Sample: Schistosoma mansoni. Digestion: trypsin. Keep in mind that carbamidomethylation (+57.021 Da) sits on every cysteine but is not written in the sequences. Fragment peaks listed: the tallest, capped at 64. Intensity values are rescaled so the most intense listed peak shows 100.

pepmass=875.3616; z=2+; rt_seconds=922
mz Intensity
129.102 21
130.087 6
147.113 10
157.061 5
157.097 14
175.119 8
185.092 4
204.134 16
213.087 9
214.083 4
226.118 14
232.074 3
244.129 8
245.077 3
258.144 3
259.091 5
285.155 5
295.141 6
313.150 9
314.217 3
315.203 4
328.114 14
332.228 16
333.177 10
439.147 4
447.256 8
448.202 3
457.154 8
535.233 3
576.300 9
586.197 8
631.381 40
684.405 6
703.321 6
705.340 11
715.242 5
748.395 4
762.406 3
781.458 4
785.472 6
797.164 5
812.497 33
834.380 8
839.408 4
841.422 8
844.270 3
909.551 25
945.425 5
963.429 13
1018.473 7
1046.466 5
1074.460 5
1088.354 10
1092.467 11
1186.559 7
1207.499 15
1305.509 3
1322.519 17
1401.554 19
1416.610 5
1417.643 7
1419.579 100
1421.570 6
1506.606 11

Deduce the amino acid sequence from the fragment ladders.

For precursor m/z 875.3616 and charge 2+: neutral mass 1748.709 Da.

Beginning at water plus a proton (19.018), read the y ions from the C-terminus:
y1 147.113: +128.095 = K
y2 204.134: +57.021 = G
y3 332.228: +128.094 = K
y4 447.256: +115.028 = D
y5 576.300: +129.044 = E
y6 705.340: +129.040 = E
y7 834.380: +129.040 = E
y8 963.429: +129.049 = E
y9 1092.467: +129.038 = E
y10 1207.499: +115.032 = D
y11 1322.519: +115.020 = D
y12 1419.579: +97.060 = P
y13 1506.606: +87.027 = S
From the last y ion to the whole peptide (MH+): 243.11 = a mass that would fit D + K, or G + W

b series, read from the N-terminus, beginning at a proton (1.007):
b 157.097: +156.090 = a mass that would fit R, or G + V
b 244.129: +87.032 = S

What the steps support is (156.090 Da)SSPDDEEEEEDKGK; they leave the rest open.

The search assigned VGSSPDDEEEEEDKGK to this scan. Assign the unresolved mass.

The gap of 156.090 is VG, calculated 156.090.
Total: 1748.722 Da calculated, 1748.709 Da from the precursor.

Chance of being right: 90%
Fragment matches: 1419.579 -> y12; 129.102 -> a2; 1401.554 -> y12-18; 1322.519 -> y11; 332.228 -> y3; 204.134 -> y2; 1207.499 -> y10; 157.097 -> b2; 328.114 -> int PDD; 226.118 -> b3-18; 963.429 -> y8; 1092.467 -> y9; 1506.606 -> y13; 705.340 -> y6; 147.113 -> y1; 576.300 -> y5; 313.150 -> b4-18; 213.087 -> int PD; 447.256 -> y4; 834.380 -> y7; 244.129 -> b3; 586.197 -> int PDDEE; 457.154 -> int PDDE; 130.087 -> y1-17; 1074.460 -> y9-18; 259.091 -> int EE; 715.242 -> int PDDEEE; 185.092 -> int SP; 315.203 -> y3-17; 314.217 -> y3-18; 245.077 -> int DE
Likely co-fragmented peptide: ACSTNTRPSAPASDGEK, 2+, precursor 874.90. Ions: 232.074 -> b2; 333.177 -> y3; 448.202 -> y4; 535.233 -> y5; 703.321 -> y7; 1046.466 -> b10; 1416.610 -> b14